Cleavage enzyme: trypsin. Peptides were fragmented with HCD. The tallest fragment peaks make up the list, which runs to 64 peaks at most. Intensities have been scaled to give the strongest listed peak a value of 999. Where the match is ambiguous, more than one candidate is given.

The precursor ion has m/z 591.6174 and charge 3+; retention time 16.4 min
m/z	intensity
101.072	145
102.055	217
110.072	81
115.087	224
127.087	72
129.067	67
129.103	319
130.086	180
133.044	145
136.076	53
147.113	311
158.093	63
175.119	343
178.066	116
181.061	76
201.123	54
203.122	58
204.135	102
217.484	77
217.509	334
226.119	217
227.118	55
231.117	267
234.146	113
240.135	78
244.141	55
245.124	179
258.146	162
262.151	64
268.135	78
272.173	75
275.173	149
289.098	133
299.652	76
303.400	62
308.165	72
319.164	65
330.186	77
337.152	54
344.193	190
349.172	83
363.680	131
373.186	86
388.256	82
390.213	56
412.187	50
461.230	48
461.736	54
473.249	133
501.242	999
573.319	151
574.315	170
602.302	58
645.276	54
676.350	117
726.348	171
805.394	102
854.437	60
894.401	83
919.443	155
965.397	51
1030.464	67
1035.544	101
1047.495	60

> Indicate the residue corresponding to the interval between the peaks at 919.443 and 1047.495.
Between the peaks lies a gap of 128.052, matching glutamine (Q), for which the residue mass is 128.059.

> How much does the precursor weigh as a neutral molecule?
1771.830 Da, where the mass equals 3 times (m/z − 1.00728).

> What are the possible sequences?
SREQPQQNEC(cam)QIQK, 99%

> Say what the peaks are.
y1 (147.11) | y2 (275.17) | y3 (388.26) | y5 (676.35) | y6 (805.39) | y7 (919.44) | y8 (1047.50) | b2 (244.14) | b3 (373.19) | b4 (501.24) | b5++ (299.65) | b6 (726.35) | b6++ (363.68) | y1-H2O (129.10) | y1-NH3 (130.09) | y2-NH3 (258.15) | y8-NH3 (1030.46) | b2-NH3 (227.12) | a4 (473.25) | immonium Q (101.07) | immonium E (102.06) | immonium C(cam) (133.04)

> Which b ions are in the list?
b2, b3, b4, b5 and b6.